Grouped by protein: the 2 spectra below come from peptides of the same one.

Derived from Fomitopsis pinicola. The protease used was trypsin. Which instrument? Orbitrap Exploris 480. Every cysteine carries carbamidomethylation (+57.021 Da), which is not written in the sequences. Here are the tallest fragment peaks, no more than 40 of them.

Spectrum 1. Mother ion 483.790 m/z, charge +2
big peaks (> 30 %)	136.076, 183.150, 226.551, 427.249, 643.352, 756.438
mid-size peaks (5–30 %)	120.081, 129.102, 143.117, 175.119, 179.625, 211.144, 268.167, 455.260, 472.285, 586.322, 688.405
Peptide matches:
1. LPIGNPSLR (prob. 0.99)
What each peak is: 175.119: y1, 183.150: a2, 211.144: b2, 268.167: internal-PIG, 427.249: y8++, 455.260: y4-NH3, 472.285: y4, 643.352: y6, 756.438: y7

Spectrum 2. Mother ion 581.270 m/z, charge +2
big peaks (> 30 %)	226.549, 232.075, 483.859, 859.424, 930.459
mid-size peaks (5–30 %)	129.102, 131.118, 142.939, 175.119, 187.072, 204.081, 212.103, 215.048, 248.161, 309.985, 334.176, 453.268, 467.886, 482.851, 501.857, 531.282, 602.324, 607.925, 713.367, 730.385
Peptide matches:
1. ACAEQAENIR (prob. 0.99)
What each peak is: 175.119: y1, 204.081: a2, 232.075: b2, 531.282: y4, 602.324: y5, 730.385: y6, 859.424: y7, 930.459: y8

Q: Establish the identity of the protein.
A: J domain-containing protein (FOMPIDRAFT_1163660, S8E3M0, Fomitopsis schrenkii).

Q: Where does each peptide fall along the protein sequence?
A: ACAEQAENIR (49-58), LPIGNPSLR (321-329).

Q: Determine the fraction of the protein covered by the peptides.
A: Residue count: 19 covered of 659 total (3%).